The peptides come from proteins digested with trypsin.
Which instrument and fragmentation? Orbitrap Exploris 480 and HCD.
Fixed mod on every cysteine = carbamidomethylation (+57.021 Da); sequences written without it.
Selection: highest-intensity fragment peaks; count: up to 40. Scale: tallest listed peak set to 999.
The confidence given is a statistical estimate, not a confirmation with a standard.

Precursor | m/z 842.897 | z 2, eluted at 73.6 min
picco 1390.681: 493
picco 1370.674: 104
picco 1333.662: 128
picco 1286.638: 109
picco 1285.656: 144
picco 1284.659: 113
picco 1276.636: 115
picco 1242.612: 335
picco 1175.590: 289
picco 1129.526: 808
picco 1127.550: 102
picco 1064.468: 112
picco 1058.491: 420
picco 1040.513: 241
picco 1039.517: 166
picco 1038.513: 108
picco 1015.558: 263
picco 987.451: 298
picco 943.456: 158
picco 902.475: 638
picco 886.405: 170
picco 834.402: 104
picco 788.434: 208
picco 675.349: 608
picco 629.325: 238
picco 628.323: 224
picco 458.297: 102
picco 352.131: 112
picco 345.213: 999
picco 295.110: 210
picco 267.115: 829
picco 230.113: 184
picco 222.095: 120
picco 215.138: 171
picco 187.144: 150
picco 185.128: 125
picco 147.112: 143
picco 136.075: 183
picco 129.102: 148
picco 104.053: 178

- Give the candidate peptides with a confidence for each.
  MYGGTCINIGCIPTK [confident, 99%]

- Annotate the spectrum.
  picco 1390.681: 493 [y(13)]
picco 1370.674: 104 [unknown]
picco 1333.662: 128 [y(12)]
picco 1286.638: 109 [unknown]
picco 1285.656: 144 [unknown]
picco 1284.659: 113 [unknown]
picco 1276.636: 115 [y(11)]
picco 1242.612: 335 [unknown]
picco 1175.590: 289 [y(10)]
picco 1129.526: 808 [unknown]
picco 1127.550: 102 [unknown]
picco 1064.468: 112 [unknown]
picco 1058.491: 420 [unknown]
picco 1040.513: 241 [unknown]
picco 1039.517: 166 [unknown]
picco 1038.513: 108 [unknown]
picco 1015.558: 263 [y(9)]
picco 987.451: 298 [unknown]
picco 943.456: 158 [unknown]
picco 902.475: 638 [y(8)]
picco 886.405: 170 [unknown]
picco 834.402: 104 [unknown]
picco 788.434: 208 [y(7)]
picco 675.349: 608 [y(6)]
picco 629.325: 238 [unknown]
picco 628.323: 224 [unknown]
picco 458.297: 102 [y(4)]
picco 352.131: 112 [b(3)]
picco 345.213: 999 [y(3)]
picco 295.110: 210 [b(2)]
picco 267.115: 829 [a(2)]
picco 230.113: 184 [unknown]
picco 222.095: 120 [unknown]
picco 215.138: 171 [unknown]
picco 187.144: 150 [unknown]
picco 185.128: 125 [unknown]
picco 147.112: 143 [y(1)]
picco 136.075: 183 [imm. Y]
picco 129.102: 148 [y(1)-H2O]
picco 104.053: 178 [imm. M]
Probably co-isolated: TLTQIAATTEGNYFR (2+, m/z 843.43): b(2) 215.138, y(7) 886.405, y(8) 987.451, y(9) 1058.491, y(10) 1129.526, y(11) 1242.612, y(12) 1370.674